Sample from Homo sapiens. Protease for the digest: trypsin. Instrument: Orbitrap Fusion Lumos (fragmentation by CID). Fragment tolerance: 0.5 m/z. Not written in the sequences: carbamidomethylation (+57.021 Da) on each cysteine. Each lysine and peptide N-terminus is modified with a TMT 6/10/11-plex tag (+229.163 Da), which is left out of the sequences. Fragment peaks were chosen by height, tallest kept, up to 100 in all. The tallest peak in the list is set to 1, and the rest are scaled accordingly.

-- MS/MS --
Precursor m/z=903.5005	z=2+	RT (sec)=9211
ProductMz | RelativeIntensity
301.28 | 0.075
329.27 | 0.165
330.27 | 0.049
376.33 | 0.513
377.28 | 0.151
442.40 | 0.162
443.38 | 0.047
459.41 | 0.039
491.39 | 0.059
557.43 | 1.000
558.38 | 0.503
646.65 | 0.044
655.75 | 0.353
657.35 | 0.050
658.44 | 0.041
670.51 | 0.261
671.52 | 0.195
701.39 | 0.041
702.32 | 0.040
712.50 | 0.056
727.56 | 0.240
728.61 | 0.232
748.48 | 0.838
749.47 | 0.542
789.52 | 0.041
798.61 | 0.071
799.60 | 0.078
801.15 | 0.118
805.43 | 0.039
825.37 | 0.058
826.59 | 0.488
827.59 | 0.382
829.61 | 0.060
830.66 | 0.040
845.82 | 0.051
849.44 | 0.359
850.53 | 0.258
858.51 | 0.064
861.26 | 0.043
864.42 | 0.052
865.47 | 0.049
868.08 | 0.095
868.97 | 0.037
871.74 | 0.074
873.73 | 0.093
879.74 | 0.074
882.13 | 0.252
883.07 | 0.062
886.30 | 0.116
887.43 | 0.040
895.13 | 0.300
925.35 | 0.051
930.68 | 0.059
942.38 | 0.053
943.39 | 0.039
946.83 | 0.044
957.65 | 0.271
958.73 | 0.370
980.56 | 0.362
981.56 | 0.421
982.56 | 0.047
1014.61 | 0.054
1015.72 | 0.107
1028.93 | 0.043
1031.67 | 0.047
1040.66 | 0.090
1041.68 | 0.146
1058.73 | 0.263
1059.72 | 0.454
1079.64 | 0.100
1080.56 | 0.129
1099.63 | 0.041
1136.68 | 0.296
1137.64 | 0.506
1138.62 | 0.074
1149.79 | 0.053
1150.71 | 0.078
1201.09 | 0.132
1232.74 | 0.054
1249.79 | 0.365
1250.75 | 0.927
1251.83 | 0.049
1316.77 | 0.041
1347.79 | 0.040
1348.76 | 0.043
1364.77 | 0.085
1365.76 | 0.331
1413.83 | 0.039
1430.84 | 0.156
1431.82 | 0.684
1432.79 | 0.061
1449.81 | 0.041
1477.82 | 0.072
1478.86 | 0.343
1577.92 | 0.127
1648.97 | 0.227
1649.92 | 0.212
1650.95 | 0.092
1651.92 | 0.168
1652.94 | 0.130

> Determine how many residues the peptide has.
Length: 12 residues.

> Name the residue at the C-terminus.
Lysine (K)

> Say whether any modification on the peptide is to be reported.
No, there is none to report.

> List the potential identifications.
VIDLGVMTPCDK
Est. probability: 0.99

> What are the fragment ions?
y1 (376.33), y2 (491.39), y4 (748.48), y5 (849.44), y6 (980.56), y7 (1079.64), y8 (1136.68), y9 (1249.79), y10 (1364.77), y11 (1477.82), b1 (329.27), b2 (442.40), b3 (557.43), b4 (670.51), b5 (727.56), b6 (826.59), b7 (957.65), b8 (1058.73), b11 (1430.84), y9-17 (1232.74), y10-17 (1347.79), b8-18 (1040.66), b9-18 (1137.64), a1 (301.28), a6 (798.61), y1 M+1 (377.28), b2 M+1 (443.38), b9-18 M+1 (1138.62)

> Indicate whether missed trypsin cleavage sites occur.
There are none.

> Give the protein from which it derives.
Methionine synthase (MTR, Q99707), residues 803 to 814.

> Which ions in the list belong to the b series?
b1, b2, b3, b4, b5, b6, b7, b8 and b11.

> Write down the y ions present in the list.
y1, y2, y4, y5, y6, y7, y8, y9, y10 and y11.